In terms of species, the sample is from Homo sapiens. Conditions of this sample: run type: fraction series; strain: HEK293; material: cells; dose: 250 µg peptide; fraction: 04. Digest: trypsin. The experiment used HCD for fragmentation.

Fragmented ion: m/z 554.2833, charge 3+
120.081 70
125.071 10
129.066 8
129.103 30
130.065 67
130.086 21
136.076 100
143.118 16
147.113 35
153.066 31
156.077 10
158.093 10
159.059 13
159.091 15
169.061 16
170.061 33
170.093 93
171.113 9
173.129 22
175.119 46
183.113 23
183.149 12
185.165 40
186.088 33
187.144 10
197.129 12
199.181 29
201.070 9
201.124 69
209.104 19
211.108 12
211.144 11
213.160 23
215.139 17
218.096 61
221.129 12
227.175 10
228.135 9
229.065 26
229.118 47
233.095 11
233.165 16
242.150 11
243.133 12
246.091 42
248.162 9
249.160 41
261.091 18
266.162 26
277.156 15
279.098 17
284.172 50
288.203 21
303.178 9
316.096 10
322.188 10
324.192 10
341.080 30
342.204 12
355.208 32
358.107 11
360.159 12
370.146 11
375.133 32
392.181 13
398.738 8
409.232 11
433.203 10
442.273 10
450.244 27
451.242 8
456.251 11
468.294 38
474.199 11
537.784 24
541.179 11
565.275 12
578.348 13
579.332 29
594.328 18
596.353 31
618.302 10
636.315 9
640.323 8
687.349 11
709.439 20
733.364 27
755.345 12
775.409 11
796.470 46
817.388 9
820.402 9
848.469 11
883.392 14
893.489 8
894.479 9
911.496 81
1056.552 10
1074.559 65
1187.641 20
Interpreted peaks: 147.113 [y1] | 284.172 [y2] | 355.208 [y3] | 468.294 [y4] | 596.353 [y5] | 709.439 [y6] | 796.470 [y7] | 398.738 [y7 2+] | 911.496 [y8] | 456.251 [y8 2+] | 1074.559 [y9] | 537.784 [y9 2+] | 1187.641 [y10] | 594.328 [y10 2+] | 246.091 [b2] | 375.133 [b3] | 474.199 [b4] | 129.103 [y1-H2O] | 130.086 [y1-NH3] | 266.162 [y2-H2O] | 579.332 [y5-NH3] | 893.489 [y8-H2O] | 1056.552 [y9-H2O] | 229.065 [b2-NH3] | 358.107 [b3-NH3] | 218.096 [a2] | 322.188 [LAH internal] | 324.192 [EVL-H2O internal] | 342.204 [EVL internal] | 360.159 [MEV internal] | 392.181 [LYD internal] | 450.244 [QLAH internal] | 136.076 [immonium Y]
Proposed sequence: NMEVLYDSLQLAHK (99%)
Formula: C73H117N19O23S
Calculated monoisotopic mass: 1659.8290 Da
Explained intensity: 42%
Cleavages seen: 12 of 13
Protein: DNA polymerase epsilon catalytic subunit A (POLE, Q07864)